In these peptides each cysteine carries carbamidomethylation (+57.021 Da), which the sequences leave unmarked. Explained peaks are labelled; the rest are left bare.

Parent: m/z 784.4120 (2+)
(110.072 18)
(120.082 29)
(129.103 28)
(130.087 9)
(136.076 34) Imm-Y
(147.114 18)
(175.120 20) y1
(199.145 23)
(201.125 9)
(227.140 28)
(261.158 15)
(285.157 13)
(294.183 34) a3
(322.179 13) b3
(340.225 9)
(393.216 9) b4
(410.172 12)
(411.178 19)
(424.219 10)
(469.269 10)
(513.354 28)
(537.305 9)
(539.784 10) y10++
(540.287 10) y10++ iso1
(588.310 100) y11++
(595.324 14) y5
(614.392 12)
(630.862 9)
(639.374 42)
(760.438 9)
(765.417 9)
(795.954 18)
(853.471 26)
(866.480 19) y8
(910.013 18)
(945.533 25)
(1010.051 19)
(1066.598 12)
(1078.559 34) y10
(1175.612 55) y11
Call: (-17.03)-QPLAPPDTAVSYVAR, very strong
Modifications: cyclisation to pyroglutamate on the N-terminus | Molecular formula: C71H110N18O22 | Cleavages seen: 6 of 14 | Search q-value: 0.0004 | Source protein: Translocase of outer membrane 40 kDa subunit (TOM40, Q5AH14) | Residues: 224-238 | Precursor neutral mass: 1566.809 Da | Order not shown by the fragments: Q1-L3, P6-D7, T8-V10, S11-A14

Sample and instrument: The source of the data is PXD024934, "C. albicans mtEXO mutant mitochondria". Material from Candida albicans was analysed. Recorded for this sample: material: isolated mitochondria; extract: FASP trypsin digest. Enzymatic digestion was performed using trypsin. Mass spectrometer LTQ Orbitrap Elite, fragmentation HCD.